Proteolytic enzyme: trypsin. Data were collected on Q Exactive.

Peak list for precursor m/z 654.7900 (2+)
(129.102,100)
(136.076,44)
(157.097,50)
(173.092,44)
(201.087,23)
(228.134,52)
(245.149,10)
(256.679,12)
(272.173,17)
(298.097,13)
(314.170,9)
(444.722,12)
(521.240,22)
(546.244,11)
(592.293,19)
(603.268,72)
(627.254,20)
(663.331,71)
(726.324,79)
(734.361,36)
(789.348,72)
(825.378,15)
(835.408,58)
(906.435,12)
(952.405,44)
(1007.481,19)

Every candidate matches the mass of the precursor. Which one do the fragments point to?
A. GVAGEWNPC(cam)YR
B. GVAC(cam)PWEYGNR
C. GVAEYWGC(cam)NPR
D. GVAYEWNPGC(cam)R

C, namely GVAEYWGC(cam)NPR. Compare the matched b and y ions: 2 for A, 2 for B, 7 for C and 4 for D.

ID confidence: 99%
Peaks accounted for:
a2 129.102
Imm-Y 136.076
b2 157.097
int. AE-CO 173.092
int. AE 201.087
b3 228.134
y2 272.173
y4 546.244
y5 603.268
y6 789.348
y7 952.405